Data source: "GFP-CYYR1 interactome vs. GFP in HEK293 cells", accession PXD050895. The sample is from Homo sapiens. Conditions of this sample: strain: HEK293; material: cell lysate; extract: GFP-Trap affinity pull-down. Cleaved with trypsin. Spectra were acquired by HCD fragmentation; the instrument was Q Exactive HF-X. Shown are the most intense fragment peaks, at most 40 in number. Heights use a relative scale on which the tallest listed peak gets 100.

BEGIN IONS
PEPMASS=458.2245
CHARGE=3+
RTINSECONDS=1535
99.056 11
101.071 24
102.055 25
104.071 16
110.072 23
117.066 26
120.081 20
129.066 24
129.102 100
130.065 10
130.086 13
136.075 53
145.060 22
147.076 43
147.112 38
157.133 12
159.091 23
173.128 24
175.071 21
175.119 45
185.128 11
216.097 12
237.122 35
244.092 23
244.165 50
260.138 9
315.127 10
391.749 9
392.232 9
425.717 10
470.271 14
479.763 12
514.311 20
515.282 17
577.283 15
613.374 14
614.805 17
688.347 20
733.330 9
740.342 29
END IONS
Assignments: 147.112 y1 +K | 244.165 y2 +P | 514.311 y4 +NR | 613.374 y5 +V | 614.805 y10++ | 145.060 b2 +GS | 129.102 y1-H2O | 130.086 y1-NH3 | 117.066 a2 | 315.127 internal-GEQ | 101.071 imm Q | 102.055 imm E | 159.091 imm W
Best candidate: GSGEQDWVNRPK [90%]
Modifications: none
Precursor mass error: -1.1 ppm
Share of listed intensity explained: 41%
Bond coverage: 5 of 11
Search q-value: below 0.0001
Protein's organism: Homo sapiens
Stretches of unproven order: G1-S2, G3-W7, N9-R10